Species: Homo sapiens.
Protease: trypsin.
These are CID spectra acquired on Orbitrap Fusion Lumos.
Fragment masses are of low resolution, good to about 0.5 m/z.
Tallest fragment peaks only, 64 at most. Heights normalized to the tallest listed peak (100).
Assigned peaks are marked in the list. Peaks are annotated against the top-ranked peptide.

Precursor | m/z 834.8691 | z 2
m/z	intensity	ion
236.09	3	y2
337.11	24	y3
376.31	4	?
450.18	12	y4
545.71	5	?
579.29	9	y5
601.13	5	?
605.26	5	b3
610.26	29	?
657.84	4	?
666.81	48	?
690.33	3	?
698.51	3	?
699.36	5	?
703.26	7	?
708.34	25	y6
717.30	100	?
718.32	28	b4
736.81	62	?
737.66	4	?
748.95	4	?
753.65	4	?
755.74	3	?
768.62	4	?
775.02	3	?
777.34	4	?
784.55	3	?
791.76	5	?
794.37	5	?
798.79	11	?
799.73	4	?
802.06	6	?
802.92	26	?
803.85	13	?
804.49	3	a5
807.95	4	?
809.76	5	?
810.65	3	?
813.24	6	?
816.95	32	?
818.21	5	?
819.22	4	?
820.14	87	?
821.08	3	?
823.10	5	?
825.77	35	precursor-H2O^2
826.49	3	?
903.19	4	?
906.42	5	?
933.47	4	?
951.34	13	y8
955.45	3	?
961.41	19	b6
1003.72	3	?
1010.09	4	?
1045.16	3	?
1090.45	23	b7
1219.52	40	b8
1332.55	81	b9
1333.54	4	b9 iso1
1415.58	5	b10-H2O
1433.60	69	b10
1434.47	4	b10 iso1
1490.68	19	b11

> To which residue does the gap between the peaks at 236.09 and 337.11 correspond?
Here the gap is 101.02, a match for threonine (T) with its residue mass of 101.05.

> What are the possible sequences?
(+229.16)-DMEINEEELTGC(+57.02)
Estimated confidence: firm, 99%